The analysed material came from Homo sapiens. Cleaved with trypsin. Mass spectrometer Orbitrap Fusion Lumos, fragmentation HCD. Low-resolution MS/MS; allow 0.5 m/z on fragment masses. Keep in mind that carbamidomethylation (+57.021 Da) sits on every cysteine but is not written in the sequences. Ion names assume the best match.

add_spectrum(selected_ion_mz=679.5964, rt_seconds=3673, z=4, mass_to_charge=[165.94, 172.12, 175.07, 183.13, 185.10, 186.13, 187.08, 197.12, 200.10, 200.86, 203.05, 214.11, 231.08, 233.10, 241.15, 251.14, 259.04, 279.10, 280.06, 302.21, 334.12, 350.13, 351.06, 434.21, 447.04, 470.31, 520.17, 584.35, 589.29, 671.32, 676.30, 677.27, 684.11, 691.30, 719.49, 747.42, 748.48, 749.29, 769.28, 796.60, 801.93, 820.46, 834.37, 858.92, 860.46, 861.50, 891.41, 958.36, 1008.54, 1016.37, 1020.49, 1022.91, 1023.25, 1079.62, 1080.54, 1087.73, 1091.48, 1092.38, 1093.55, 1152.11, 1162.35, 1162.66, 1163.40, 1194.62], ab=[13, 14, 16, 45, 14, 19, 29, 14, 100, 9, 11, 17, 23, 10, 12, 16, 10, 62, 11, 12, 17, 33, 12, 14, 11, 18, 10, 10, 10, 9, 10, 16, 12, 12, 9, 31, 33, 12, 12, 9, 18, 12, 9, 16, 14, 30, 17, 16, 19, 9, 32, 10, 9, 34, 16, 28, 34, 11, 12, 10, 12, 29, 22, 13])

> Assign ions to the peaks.
175.07: y1 | 434.21: y3 | 691.30: y5 | 820.46: y6 | 891.41: y7 | 1020.49: y8 | 1091.48: y9 | 1162.66: y10 | 858.92: y15^2+ | 200.10: b2 | 183.13: b2-NH3 | 172.12: a2 | 801.93: y14^2+ or y21^3+ | 1092.38: y9 M+1

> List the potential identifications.
AQITEEEAKLLAQKAAEAEQEMQR - 99%

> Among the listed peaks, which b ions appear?
b2.

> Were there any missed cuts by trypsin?
The number of missed sites is 2: after K9 and K14.

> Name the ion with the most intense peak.
m/z 200.10 = b2; the first 2 residues (AQ), charge 1+.

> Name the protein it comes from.
Merlin (NF2, P35240), residues 388 to 411.